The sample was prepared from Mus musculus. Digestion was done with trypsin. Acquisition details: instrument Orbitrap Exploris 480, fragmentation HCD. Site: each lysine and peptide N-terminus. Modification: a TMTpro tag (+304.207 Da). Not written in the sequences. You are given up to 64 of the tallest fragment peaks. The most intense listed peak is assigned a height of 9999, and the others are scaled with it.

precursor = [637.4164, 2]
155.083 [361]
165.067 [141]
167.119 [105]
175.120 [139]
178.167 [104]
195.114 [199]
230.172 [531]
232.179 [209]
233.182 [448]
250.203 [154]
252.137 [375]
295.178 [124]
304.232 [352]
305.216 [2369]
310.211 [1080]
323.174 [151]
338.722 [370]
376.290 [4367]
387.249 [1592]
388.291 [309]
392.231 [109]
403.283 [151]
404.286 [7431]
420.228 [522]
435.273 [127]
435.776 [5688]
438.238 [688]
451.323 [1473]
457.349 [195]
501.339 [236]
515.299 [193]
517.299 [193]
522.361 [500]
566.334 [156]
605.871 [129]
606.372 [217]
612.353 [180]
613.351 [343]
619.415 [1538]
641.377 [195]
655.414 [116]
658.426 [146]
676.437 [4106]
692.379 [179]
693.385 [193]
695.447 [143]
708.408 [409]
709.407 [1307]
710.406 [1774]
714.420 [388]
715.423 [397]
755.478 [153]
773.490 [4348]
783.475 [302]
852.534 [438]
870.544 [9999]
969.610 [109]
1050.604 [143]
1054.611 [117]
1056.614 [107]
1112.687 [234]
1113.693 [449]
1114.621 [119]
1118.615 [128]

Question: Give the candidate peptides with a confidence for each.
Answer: VPPGPAK
ID confidence: 98%

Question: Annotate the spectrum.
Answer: 451.323 y1+; 522.361 y2+; 619.415 y3+; 676.437 y4+; 338.722 y4++; 773.490 y5+; 387.249 y5++; 870.544 y6+; 435.776 y6++; 404.286 b1+; 501.339 b2+; 655.414 b4+; 658.426 y4-H2O+; 376.290 a1+; 155.083 int PG; 167.119 int PP-CO; 195.114 int PP; 252.137 int PPG; 323.174 int PGPA; 420.228 int PPGPA; 305.216 whole tag

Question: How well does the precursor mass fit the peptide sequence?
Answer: Calc. m/z 637.4098, error +10.3 ppm.